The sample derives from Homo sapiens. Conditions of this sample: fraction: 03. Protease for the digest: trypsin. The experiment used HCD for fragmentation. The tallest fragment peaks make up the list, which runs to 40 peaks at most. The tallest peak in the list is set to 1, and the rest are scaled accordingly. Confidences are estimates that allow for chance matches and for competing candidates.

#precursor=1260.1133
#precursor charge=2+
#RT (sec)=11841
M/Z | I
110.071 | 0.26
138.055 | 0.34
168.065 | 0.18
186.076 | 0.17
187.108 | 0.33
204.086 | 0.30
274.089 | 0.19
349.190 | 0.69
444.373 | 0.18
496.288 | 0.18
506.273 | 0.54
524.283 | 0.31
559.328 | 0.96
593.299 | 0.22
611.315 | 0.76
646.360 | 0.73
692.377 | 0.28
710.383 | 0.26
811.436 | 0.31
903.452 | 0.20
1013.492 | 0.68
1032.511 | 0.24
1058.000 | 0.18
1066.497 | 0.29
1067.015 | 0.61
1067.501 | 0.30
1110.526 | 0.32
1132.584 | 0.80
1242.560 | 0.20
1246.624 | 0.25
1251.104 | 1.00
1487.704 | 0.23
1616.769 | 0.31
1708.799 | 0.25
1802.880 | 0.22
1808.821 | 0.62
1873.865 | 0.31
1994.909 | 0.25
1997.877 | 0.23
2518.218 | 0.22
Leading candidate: SVISHSVTSDMQTIEQESPIMAK picked at isotope +1
Posterior probability: 55%
Could also be: SVISHSVTSDMQ[Deamidated]TIEQESPIMAK (35%)
Protein: ADP-ribosylation factor GTPase-activating protein 3 (ARFGAP3, Q9NP61)
Measured neutral mass: 2518.212 Da (M+1 peak)
What each peak is, assuming the first:
349.190	y3
559.328	y5
646.360	y6
903.452	y8
1032.511	y9
1246.624	y11
1808.821	y16
1994.909	y18
1066.497	y19 2+
187.108	b2
524.283	b5
611.315	b6
710.383	b7
811.436	b8
1013.492	b10
1487.704	y13-H2O
1058.000	y19-NH3 2+
506.273	b5-H2O
593.299	b6-H2O
692.377	b7-H2O
496.288	a5
1251.104	precursor-NH3 2+
2518.218	precursor
110.071	imm H